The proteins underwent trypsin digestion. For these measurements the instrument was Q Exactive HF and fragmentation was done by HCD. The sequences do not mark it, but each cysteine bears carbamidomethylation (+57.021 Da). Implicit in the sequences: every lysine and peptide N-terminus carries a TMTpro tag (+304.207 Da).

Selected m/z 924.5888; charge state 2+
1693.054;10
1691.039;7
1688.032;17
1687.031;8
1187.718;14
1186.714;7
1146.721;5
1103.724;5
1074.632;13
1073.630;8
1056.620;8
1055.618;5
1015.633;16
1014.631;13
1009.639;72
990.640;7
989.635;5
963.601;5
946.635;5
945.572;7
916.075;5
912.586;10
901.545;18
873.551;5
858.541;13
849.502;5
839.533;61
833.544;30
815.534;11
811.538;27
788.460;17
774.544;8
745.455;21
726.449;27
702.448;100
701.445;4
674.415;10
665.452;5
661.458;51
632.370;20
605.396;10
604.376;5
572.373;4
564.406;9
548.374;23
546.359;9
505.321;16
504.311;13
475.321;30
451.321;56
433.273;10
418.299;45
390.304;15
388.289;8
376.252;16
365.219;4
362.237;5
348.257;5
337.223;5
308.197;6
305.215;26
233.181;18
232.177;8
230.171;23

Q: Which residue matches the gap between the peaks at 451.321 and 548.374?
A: Measured gap 97.053 versus residue mass 97.053: a match to proline (P).

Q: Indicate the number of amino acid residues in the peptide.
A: The peptide is 13 residues long.

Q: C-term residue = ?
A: K, lysine.

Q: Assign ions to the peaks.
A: 451.321 [y(1)] | 548.374 [y(2)] | 605.396 [y(3)] | 702.448 [y(4)] | 815.534 [y(5)] | 912.586 [y(6)] | 1009.639 [y(7)] | 505.321 [y(7)++] | 418.299 [b(1)] | 475.321 [b(2)] | 572.373 [b(3)] | 726.449 [b(5)] | 839.533 [b(6)] | 1146.721 [b(9)] | 1015.633 [b(8)-H2O] | 390.304 [a(1)] | 811.538 [a(6)] | 916.075 [p-NH3++] | 308.197 [int LPP] | 365.219 [int PPGL] | 305.215 [intact tag]

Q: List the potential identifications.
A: LGPPGLPPLPGPK
How sure: 99%

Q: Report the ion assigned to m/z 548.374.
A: The ion observed at m/z 548.374 is y(2). It represents the last 2 residues (PK), charge 1+.